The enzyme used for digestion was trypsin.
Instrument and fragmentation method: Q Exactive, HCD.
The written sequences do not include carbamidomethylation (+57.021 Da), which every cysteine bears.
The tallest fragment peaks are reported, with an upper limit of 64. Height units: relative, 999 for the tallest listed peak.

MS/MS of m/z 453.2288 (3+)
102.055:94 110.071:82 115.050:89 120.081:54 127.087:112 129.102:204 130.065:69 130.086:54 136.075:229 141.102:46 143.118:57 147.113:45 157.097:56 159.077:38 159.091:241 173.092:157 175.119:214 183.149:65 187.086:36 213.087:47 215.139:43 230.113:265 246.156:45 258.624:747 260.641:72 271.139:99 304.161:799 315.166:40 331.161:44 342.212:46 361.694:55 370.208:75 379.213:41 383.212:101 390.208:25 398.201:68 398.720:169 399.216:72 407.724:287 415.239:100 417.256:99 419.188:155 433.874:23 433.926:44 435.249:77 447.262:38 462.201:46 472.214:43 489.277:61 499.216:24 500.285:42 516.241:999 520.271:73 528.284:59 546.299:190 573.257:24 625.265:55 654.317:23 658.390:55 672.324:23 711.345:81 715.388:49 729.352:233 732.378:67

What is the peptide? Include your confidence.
{"VGTK(+114.04)GDGIPDER": "99%"}

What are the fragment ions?
y_4 (516.241), y_2 (304.161), y_4(2+) (258.624), b_7 (729.352), y_1 (175.119), a_2 (129.102), y_3 (419.188), immonium E (102.055), b_7-18 (711.345), b_2 (157.097), internal PD (213.087), internal K(+114.04)GDG (472.214), b_4 (500.285), y_5(2+) (315.166), internal GT (159.077), y_4-17 (499.216), b_6 (672.324), b_6-18 (654.317)

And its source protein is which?
Transient receptor potential cation channel subfamily V member 2 (Trpv2, Q9WTR1), residues 686 to 697.

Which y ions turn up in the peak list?
y1, y2, y3, y4 and y5.